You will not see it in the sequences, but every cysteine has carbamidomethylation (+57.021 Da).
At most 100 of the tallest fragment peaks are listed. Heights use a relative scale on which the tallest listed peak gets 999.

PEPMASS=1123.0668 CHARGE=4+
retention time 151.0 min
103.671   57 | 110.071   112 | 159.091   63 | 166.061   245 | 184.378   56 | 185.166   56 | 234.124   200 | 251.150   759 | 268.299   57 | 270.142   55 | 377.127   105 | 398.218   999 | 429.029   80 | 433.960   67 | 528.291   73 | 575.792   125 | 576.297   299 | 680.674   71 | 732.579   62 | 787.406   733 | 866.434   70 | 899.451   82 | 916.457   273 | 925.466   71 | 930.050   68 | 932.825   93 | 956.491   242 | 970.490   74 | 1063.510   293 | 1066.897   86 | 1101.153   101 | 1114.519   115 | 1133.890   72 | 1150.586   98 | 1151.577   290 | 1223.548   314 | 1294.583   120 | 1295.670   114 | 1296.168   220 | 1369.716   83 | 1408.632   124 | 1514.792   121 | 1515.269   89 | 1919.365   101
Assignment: IHFPLATYAPVISAEKAYHEQLSVAEITNACFEPANQMVK isolated at M+1 60%
Neutral mass: 4488.238 Da (M+1 peak)
Explained peaks:
110.071,imm. H
251.150,b2
398.218,b3
787.406,y7
916.457,y8
1063.510,y9
1223.548,y10
1294.583,y11
1408.632,y12

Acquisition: The sample material stems from Homo sapiens. Recorded for this sample: material: UPS1 protein standard spike-in; dose: 600 fmol UPS1; method: Q Exactive shotgun LC-MS/MS. Proteins were subjected to digestion with trypsin. Fragmentation was done with HCD.